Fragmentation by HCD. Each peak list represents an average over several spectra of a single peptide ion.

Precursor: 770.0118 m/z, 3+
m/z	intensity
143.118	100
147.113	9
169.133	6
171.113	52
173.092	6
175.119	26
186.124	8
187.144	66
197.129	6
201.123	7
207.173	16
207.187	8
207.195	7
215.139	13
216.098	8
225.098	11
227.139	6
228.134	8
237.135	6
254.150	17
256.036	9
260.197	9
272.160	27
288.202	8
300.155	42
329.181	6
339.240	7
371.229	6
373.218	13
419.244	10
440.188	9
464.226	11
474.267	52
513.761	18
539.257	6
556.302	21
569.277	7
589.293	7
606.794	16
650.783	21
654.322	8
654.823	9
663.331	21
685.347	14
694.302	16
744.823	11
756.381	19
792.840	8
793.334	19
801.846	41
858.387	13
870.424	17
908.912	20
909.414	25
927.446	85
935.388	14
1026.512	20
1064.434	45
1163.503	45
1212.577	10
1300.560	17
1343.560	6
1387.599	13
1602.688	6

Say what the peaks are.
* 175.119 = y1 +R
* 288.202 = y2 +L
* 419.244 = y3 +M
* 556.302 = y4 +H
* 685.347 = y5 +E
* 756.381 = y6 +A
* 870.424 = y7 +N
* 927.446 = y8 +G
* 464.226 = y8++
* 1026.512 = y9 +V
* 513.761 = y9++
* 1212.577 = y11 +GE
* 606.794 = y11++
* 663.331 = y12++ +L
* 300.155 = b3 +VEA
* 569.277 = y10-H2O++
* 654.823 = y12-NH3++
* 201.123 = a2
* 272.160 = a3

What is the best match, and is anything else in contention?
* VEADC[+57.0215]RAT[+79.9663]LGEVGNAEHMLR, probability 98%

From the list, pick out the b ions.
b3.

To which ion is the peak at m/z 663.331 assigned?
The m/z 663.331 peak is y12++, meaning the last 12 residues (LGEVGNAEHMLR), charge 2+.

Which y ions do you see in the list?
y1, y2, y3, y4, y5, y6, y7, y8, y9, y11 and y12.

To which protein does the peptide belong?
Large ribosomal subunit protein uL2 (rplB, P60422), residues 184 to 203.